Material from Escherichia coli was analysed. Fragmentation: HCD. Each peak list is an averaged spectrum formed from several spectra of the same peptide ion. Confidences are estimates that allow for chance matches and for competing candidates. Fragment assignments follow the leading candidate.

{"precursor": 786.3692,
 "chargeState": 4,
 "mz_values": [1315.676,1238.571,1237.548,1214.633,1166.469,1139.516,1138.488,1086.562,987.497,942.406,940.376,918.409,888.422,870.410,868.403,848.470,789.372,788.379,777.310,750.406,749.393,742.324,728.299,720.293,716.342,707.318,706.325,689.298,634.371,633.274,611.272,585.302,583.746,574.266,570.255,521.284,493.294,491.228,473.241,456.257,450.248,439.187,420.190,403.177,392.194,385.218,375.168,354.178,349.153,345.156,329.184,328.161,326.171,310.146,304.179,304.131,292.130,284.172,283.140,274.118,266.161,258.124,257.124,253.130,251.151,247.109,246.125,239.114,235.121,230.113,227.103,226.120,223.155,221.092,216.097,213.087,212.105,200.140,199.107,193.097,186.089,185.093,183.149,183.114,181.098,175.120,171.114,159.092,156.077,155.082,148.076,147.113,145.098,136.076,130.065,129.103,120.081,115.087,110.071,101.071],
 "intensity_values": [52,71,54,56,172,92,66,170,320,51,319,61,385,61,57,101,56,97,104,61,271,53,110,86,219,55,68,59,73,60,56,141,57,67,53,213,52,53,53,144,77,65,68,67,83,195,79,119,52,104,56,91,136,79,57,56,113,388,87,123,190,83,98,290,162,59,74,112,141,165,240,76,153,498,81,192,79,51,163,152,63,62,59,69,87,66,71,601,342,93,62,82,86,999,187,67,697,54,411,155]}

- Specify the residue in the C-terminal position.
  Lysine [K].

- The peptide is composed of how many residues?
  30 amino acid residues.

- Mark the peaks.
  147.113 [y1]; 284.172 [y2]; 385.218 [y3]; 456.257 [y4]; 585.302 [y5]; 716.342 [y6]; 888.422 [y8]; 987.497 [y9]; 1086.562 [y10]; 1214.633 [y11]; 1315.676 [y12]; 221.092 [b2]; 292.130 [b3]; 349.153 [b4]; 420.190 [b5]; 491.228 [b6]; 706.325 [b8]; 940.376 [b10]; 1166.469 [b12]; 129.103 [y1-H2O]; 266.161 [y2-H2O]; 870.410 [y8-H2O]; 274.118 [b3-H2O]; 574.266 [b7-H2O]; 689.298 [b8-NH3]; 193.097 [a2]; 392.194 [a5]; 1138.488 [a12]; 186.089 [internal GAG]; 199.107 [internal PE-CO]; 212.105 [internal NP]; 216.097 [internal TN]; 227.103 [internal PE]; 230.113 [internal TQ]; 239.114 [internal TH]; 257.124 [internal GAGA]; 258.124 [internal WA]; 304.131 [internal TAM]; 310.146 [internal ATH]; 326.171 [internal PEV]; 329.184 [internal TQV]; 345.156 [internal SWA]; 473.241 [internal PEVF]; 101.071 [immonium Q]; 110.071 [immonium H]; 120.081 [immonium F]; 136.076 [immonium Y]; 159.092 [immonium W]; 707.318 [b8 iso1]

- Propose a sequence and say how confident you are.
  YGAGAATNPDPEVFSWAATQVVTAMEATHK, carrying a sodium ion in place of a proton (+21.982 Da) at an undetermined site
Confidence: 0.99
Other candidates: none

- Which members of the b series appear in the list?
  b2, b3, b4, b5, b6, b8, b10 and b12.